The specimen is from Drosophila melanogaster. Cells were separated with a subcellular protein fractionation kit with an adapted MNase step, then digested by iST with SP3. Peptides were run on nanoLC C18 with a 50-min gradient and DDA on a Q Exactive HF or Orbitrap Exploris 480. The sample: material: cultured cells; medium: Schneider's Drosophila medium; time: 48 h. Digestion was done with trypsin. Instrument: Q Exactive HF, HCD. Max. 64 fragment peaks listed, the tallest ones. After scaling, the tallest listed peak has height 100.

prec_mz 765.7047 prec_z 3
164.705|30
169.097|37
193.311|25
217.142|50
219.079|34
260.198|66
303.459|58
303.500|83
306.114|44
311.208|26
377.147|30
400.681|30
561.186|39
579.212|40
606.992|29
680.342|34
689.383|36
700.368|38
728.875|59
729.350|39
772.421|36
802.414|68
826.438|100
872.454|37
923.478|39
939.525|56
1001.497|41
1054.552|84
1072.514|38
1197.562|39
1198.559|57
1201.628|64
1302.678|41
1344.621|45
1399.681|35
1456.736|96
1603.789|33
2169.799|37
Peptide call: SAM[+15.9949]ASDIFGPTFDIHTGGVDLK
How sure: high
Modifications: oxidation on M3; Theoretical neutral mass: 2294.0889 Da; Organism: Drosophila melanogaster; Precursor neutral mass: 2294.092 Da
Fragment annotation:
| m/z | ion |
|---|---|
| 260.198 | y_2 |
| 689.383 | y_7 |
| 826.438 | y_8 |
| 939.525 | y_9 |
| 1054.552 | y_10 |
| 1201.628 | y_11 |
| 1302.678 | y_12 |
| 700.368 | y_13^2 |
| 1456.736 | y_14 |
| 728.875 | y_14^2 |
| 1603.789 | y_15 |
| 802.414 | y_15^2 |
| 306.114 | b_3 |
| 377.147 | b_4 |
| 579.212 | b_6 |
| 561.186 | b_6-H2O |
| 219.079 | internal-AM[+15.9949] |